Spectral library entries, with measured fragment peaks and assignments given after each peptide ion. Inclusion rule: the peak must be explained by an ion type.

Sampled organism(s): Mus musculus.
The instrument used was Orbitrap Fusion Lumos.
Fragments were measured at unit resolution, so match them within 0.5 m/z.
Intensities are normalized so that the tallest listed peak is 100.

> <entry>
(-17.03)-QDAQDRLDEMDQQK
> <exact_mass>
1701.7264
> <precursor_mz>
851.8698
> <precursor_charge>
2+
129.2 | 76% y_1-18,
147.1 | 37% y_1,
257.2 | 34% y_2-18,
298.0 | 15% b_3,
385.3 | 26% y_3-18,
386.2 | 30% y_3-17,
426.3 | 12% b_4,
501.2 | 12% y_4-17,
518.2 | 12% y_4,
541.2 | 10% b_5,
697.4 | 16% b_6,
760.3 | 22% y_6-18,
810.4 | 14% b_7,
925.3 | 68% b_8,
926.3 | 23% b_8 M+1,
1054.5 | 58% b_9,
1055.5 | 21% b_9 M+1,
1157.5 | 20% a_10,
1185.5 | 31% b_10,
1186.5 | 11% b_10 M+1,
1300.6 | 100% b_11,
1301.5 | 64% b_11 M+1,
1428.6 | 20% b_12,
1429.7 | 13% b_12 M+1
//
ID confidence: near certain, 99%

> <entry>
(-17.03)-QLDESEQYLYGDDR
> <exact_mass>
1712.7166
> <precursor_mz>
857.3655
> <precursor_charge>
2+
136.2 | 28% immonium Y,
175.2 | 68% y_1,
197.1 | 21% a_2,
225.1 | 20% b_2,
290.2 | 100% y_2,
340.2 | 39% b_3,
462.2 | 50% y_4,
469.1 | 17% b_4,
538.1 | 22% b_5-18,
556.3 | 13% b_5,
608.3 | 14% y_5-17,
625.2 | 53% y_5,
626.2 | 15% y_5 M+1,
667.2 | 13% b_6-18,
685.3 | 13% b_6,
738.4 | 33% y_6,
739.3 | 13% y_6 M+1,
901.4 | 30% y_7,
902.3 | 14% y_7 M+1,
1029.4 | 12% y_8,
1158.5 | 13% y_9,
1245.5 | 16% y_10,
1246.6 | 14% y_10 M+1
//
ID confidence: near certain, 99%

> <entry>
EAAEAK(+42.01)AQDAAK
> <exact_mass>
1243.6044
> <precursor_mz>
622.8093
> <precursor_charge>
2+
129.2 | 100% y_1-18,
147.1 | 41% y_1,
201.1 | 21% b_2,
218.2 | 59% y_2,
244.2 | 25% a_3,
254.2 | 40% b_3-18,
272.1 | 31% b_3,
383.2 | 16% b_4-18,
401.2 | 22% b_4,
472.2 | 16% b_5,
844.5 | 20% y_8,
956.4 | 18% b_9
//
ID confidence: near certain, 99%

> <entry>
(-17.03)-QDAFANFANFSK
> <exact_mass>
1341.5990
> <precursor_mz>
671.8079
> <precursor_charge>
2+
120.2 | 100% immonium F,
129.2 | 46% y_1-18,
147.1 | 44% y_1,
199.2 | 21% a_2,
216.2 | 18% y_2-18,
217.1 | 18% y_2-17,
227.2 | 39% b_2,
234.1 | 73% y_2,
270.2 | 22% a_3,
298.2 | 25% b_3,
381.3 | 52% y_3,
382.2 | 18% y_3 M+1,
417.2 | 50% a_4,
445.2 | 53% b_4,
446.1 | 18% b_4 M+1,
495.3 | 57% y_4,
496.3 | 24% y_4 M+1,
516.3 | 19% b_5,
566.3 | 47% y_5,
713.2 | 40% y_6,
714.4 | 20% y_6 M+1,
827.4 | 40% y_7,
881.4 | 22% y_8-17,
898.5 | 29% y_8,
899.4 | 18% y_8 M+1
//
ID confidence: near certain, 99%

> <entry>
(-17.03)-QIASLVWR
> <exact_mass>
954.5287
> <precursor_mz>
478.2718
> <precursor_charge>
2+
159.1 | 35% immonium W,
175.1 | 93% y_1,
197.1 | 73% a_2,
225.1 | 20% b_2,
296.2 | 15% b_3,
361.3 | 61% y_2,
362.1 | 15% y_2 M+1,
365.2 | 45% b_4-18,
383.2 | 33% b_4,
443.2 | 19% y_3-17,
460.2 | 100% y_3,
469.3 | 14% precursor-18^2+,
496.2 | 11% b_5,
573.3 | 57% y_4,
574.4 | 16% y_4 M+1,
660.3 | 52% y_5,
661.5 | 25% y_5 M+1,
731.3 | 16% y_6
//
ID confidence: near certain, 99%